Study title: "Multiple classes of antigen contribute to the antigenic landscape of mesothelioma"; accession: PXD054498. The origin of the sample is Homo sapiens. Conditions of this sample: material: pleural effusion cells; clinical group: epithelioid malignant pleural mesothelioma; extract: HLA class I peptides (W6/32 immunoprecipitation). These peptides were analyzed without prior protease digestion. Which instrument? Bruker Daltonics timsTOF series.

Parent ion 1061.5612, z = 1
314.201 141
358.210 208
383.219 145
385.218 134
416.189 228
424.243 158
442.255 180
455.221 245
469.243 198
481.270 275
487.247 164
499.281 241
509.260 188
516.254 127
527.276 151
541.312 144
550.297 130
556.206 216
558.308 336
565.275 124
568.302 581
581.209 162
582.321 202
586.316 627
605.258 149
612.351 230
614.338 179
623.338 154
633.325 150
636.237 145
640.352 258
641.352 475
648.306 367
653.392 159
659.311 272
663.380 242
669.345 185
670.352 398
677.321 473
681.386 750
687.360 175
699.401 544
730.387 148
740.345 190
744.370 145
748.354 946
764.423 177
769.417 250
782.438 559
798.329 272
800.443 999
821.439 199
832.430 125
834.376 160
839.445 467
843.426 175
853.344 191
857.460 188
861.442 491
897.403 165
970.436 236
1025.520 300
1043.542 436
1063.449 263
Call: SIIAGGSLTGW (very strong, 99%)
Mods: none; Calculated mass: 1060.5553 Da; Precursor mass error: -1.3 ppm; Backbone bonds with an ion: 9 of 10; From protein: Ral GTPase-activating protein subunit alpha-2 (RALGAPA2, Q2PPJ7); Protein's organism: Homo sapiens; Measured neutral mass: 1060.554 Da; Order taken from the database: S1-I2
Peak labels: 800.443 b9 | 748.354 y8 | 681.386 b8-H2O | 586.316 b7 | 568.302 b7-H2O | 782.438 b9-H2O | 699.401 b8 | 861.442 y9 | 677.321 y7 | 839.445 b10-H2O | 1043.542 precursor-H2O | 481.270 b6-H2O | 659.311 y7-H2O | 499.281 b6 | 857.460 b10 | 442.255 b5 | 843.426 y9-H2O | 424.243 b5-H2O | 314.201 b3